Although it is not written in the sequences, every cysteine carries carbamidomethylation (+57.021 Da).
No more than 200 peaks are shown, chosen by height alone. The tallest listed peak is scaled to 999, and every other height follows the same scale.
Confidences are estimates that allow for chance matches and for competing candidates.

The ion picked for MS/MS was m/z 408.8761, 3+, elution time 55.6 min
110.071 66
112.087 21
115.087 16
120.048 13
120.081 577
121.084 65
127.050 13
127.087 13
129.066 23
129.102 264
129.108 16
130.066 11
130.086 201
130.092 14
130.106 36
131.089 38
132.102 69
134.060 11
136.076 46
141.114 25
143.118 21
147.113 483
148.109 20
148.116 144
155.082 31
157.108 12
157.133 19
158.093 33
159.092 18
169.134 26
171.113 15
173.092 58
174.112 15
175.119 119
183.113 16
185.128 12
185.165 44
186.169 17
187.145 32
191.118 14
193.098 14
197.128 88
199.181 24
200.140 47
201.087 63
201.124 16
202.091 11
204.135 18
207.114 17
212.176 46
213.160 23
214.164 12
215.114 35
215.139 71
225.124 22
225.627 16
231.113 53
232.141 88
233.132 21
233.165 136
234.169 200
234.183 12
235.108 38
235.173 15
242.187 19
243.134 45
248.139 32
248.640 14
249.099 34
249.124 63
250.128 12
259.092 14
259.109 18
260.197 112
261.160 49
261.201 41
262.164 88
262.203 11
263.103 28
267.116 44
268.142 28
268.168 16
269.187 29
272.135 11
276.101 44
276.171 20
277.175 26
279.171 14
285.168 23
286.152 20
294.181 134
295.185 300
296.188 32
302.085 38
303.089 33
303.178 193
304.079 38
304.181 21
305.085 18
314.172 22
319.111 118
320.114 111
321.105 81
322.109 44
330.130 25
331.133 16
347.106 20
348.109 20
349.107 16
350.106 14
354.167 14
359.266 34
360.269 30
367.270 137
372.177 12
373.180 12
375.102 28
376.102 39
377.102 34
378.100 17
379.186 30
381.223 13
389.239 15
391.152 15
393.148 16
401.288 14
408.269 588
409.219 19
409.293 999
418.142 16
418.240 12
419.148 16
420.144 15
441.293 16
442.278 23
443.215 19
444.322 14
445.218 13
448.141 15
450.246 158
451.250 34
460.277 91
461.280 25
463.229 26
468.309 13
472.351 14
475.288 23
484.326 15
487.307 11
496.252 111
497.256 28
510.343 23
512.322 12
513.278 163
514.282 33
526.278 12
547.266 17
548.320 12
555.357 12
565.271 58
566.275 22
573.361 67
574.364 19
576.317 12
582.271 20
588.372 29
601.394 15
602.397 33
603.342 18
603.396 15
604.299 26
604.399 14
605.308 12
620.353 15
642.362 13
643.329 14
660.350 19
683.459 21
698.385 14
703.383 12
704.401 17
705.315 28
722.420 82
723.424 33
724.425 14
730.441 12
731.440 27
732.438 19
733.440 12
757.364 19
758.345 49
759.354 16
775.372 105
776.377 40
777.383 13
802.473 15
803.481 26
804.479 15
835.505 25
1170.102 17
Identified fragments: 120.081 Imm-F, 303.178 y3, 513.278 b4, 450.246 y4, 175.119 y1, 496.252 b4-NH3, 775.372 b6, 232.141 y2, 121.084 Imm-F 13C, 565.271 y5, 758.345 b6-NH3, 776.377 b6 13C, 215.114 y2-NH3, 451.250 y4 13C, 158.093 y1-NH3, 514.282 b4 13C, 248.139 b4-H2O++, 379.186 b6-H2O++, 268.142 b2-NH3, 497.256 b4-NH3 13C, 285.168 b2, 566.275 y5 13C, 304.181 y3 13C, 112.087 Imm-R-NH3, 286.152 y3-NH3, 757.364 b6-H2O, 660.350 b5, 547.266 y5-H2O, 759.354 b6-NH3 13C, 191.118 b3-NH3++, 248.640 b4-H2O++ 13C, 643.329 b5-NH3, 381.223 b3-NH3, 777.383 b6 13C2, 157.108 y1-H2O
Peptide matches:
  QRLDFDFAGR (confidence 0.99)
Mods: none; Formula: C54H81N17O16; Calculated monoisotopic mass: 1223.6047 Da; Cleavages seen: 7 of 9; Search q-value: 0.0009; From protein: Restriction endonuclease (GQ588_03695, A0A857DEX7); Position in protein: 119-128

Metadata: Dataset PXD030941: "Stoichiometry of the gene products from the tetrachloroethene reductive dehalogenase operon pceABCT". The sample material stems from Dehalobacter restrictus. The protein sample was treated with trypsin for digestion. Spectra were acquired by HCD fragmentation; the instrument was Orbitrap Exploris 480.